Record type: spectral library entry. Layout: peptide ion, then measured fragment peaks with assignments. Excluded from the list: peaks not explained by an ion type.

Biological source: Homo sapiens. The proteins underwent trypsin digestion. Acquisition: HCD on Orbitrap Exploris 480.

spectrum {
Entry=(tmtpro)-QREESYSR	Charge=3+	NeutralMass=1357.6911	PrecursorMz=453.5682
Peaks
[175.119,1000] [y1]
[136.076,796] [immonium Y]
[512.246,484] [y4]
[158.093,428] [y1-NH3]
[112.087,388] [immonium R-NH3]
[770.332,386] [y6]
[245.125,316] [y2-NH3]
[641.289,280] [y5]
[909.407,276] [y7-NH3]
[262.151,190] [y2]
[305.215,155] [tag ion]
[433.273,153] [b1]
[425.214,148] [y3]
[752.323,148] [y6-H2O]
[623.279,133] [y5-H2O]
[467.749,116] [b5++]
[572.348,116] [b2-NH3]
[408.187,76] [y3-NH3]
}
Reliability: 0.99

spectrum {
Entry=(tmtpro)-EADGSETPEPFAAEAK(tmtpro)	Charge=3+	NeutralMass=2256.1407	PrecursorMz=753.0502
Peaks
[217.134,1000] [internal-PF-CO]
[522.357,946] [y2]
[451.320,784] [y1]
[893.417,712] [b6]
[227.103,635] [internal-PE]
[994.465,622] [b7]
[245.129,616] [internal-PF]
[722.437,609] [y4]
[316.166,581] [internal-PFA]
[651.400,553] [y3]
[620.321,441] [b3]
[793.474,402] [y5]
[434.257,369] [b1]
[1220.561,363] [b9]
[199.108,349] [internal-TP]
[764.374,344] [b5]
[677.342,335] [b4]
[976.454,306] [b7-H2O]
[305.215,235] [tag ion]
[1037.594,225] [y7]
[120.081,222] [immonium F]
[505.295,214] [b2]
[746.364,209] [b5-H2O]
[865.423,159] [a6]
[966.470,142] [a7]
[387.203,133] [internal-PFAA]
[736.379,115] [a5]
[940.549,102] [y6]
[324.155,101] [internal-PEP]
[201.087,99] [internal-AE]
[519.302,96] [y7++]
[1192.561,92] [a9]
[516.245,89] [internal-PFAAE]
[143.082,80] [internal-AA]
[633.390,77] [y3-H2O]
}
Reliability: 0.99